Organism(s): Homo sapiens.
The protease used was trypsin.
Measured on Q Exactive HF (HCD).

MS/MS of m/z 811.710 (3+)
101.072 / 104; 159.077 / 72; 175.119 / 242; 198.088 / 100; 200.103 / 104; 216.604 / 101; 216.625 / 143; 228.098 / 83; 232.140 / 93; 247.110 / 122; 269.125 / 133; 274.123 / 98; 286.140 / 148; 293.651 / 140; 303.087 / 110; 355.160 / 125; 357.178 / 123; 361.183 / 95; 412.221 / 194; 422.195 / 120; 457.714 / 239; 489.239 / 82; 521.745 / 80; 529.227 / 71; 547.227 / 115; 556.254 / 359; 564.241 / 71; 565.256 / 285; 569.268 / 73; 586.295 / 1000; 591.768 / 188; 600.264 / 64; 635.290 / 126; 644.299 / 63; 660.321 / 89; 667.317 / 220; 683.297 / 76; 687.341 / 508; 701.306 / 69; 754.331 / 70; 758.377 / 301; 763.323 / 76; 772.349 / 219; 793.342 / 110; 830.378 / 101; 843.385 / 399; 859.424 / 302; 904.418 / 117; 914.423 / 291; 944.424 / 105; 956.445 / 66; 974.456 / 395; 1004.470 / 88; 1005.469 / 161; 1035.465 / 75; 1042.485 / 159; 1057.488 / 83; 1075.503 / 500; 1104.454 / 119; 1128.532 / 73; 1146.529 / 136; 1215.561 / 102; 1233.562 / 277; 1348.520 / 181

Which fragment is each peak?
586.295: y6; 687.341: y7; 1075.503: y11; 843.385: b9; 974.456: y10; 859.424: y9; 758.377: y8; 914.423: b10; 565.256: y12-NH3++; 1233.562: y13; 175.119: y1; 772.349: b8; 1042.485: b11; 293.651: y6++; 1146.529: y12; 355.160: int PEQ; 101.072: imm(Q); 200.103: int AQ; 1215.561: y13-H2O; 361.183: y3; 1004.470: y22++; 1057.488: y11-H2O; 489.239: y5; 683.297: b7-H2O; 569.268: y6-NH3; 1128.532: y12-H2O; 159.077: int SA; 529.227: int PEQSS; 754.331: b8-H2O; 701.306: b7; 956.445: y10-H2O; 600.264: b6; 644.299: y14-NH3++

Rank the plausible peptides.
APEQSSTAAAQSASATDTATPGAADR
Probability correct: 0.98

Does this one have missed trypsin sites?
Missed cleavages: none.

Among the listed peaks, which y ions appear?
y1, y3, y5, y6, y7, y8, y9, y10, y11, y12, y13 and y22.

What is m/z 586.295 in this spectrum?
The peak at m/z 586.295 is y6: the last 6 residues (PGAADR), charge 1+.